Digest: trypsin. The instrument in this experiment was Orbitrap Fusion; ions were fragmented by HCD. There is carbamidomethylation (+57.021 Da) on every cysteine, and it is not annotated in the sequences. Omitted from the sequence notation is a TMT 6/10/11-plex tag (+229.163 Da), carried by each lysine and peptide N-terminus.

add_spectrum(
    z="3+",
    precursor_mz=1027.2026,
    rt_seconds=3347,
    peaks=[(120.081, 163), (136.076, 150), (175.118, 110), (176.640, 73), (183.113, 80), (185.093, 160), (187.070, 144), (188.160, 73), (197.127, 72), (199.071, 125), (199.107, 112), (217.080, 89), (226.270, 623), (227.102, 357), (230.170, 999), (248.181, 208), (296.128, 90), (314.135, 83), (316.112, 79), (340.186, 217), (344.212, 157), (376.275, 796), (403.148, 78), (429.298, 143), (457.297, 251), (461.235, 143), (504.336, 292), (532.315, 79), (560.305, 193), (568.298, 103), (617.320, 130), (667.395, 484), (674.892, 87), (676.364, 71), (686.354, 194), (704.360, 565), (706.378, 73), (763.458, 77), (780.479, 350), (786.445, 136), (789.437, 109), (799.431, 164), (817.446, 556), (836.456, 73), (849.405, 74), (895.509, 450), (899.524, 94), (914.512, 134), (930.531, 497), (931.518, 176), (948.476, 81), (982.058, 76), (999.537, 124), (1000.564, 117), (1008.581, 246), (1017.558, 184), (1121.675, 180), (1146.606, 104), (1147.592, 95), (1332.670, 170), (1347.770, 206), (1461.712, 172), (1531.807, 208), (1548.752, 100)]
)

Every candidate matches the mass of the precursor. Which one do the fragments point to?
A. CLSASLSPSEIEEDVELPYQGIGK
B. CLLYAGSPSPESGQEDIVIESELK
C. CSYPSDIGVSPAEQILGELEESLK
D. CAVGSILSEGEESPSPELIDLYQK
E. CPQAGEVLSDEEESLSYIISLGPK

CAVGSILSEGEESPSPELIDLYQK, labeled D.

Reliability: 99%
Explained peaks:
376.275 → y1+
504.336 → y2+
667.395 → y3+
780.479 → y4+
895.509 → y5+
1008.581 → y6+
1121.675 → y7+
1347.770 → y9+
461.235 → b2+
560.305 → b3+
617.320 → b4+
704.360 → b5+
817.446 → b6+
930.531 → b7+
1017.558 → b8+
1146.606 → b9+
1332.670 → b11+
1461.712 → b12+
1548.752 → b13+
763.458 → y4-NH3+
686.354 → b5-H2O+
799.431 → b6-H2O+
999.537 → b8-H2O+
532.315 → a3+
676.364 → a5+
185.093 → internal SP
187.070 → internal EG
199.071 → internal SE-H2O
199.107 → internal PE-CO
217.080 → internal SE
227.102 → internal PE
314.135 → internal ESP
316.112 → internal EGE
340.186 → internal PEL
403.148 → internal SEGE
568.298 → internal PELID
136.076 → Imm-Y
230.170 → tag ion